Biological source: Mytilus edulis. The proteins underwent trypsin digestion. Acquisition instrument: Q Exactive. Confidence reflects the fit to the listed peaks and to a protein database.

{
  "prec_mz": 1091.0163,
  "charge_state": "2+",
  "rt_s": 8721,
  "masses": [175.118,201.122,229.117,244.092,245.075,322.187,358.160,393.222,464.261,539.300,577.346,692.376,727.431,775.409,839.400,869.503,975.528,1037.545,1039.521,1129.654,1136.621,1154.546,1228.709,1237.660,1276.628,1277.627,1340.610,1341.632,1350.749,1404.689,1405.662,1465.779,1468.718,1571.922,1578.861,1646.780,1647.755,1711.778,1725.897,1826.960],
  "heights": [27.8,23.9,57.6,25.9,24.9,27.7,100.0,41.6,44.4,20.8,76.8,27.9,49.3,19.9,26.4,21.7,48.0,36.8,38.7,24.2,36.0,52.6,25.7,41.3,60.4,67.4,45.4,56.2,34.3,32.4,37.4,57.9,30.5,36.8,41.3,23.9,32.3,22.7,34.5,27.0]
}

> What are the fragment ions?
[(175.118, "y1"), (201.122, "a2"), (229.117, "b2"), (322.187, "y2"), (358.160, "b3"), (393.222, "y3"), (464.261, "y4"), (577.346, "y5"), (692.376, "y6"), (775.409, "y7-CH4SO"), (839.400, "y7"), (975.528, "y9-CH4SO"), (1039.521, "y9"), (1154.546, "y10"), (1276.628, "y11-CH4SO"), (1277.627, "y11-CH4SO 13C"), (1340.610, "y11"), (1404.689, "y12-CH4SO"), (1646.780, "y14-CH4SO")]

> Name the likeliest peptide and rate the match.
1. IDEINQQWDSLM[Oxidation]DLAAFR: 99%

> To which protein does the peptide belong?
Spectrin beta chain (MEDL_33066, A0A8S3SNE2), residues 671 to 688.

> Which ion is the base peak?
m/z 358.160 is assigned as b3, that is, the first 3 residues (IDE), charge 1+.

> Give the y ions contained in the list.
y1, y2, y3, y4, y5, y6, y7, y9, y10 and y11.

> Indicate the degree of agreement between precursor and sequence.
Calculated m/z 1091.0177 implies an error of -1.3 ppm.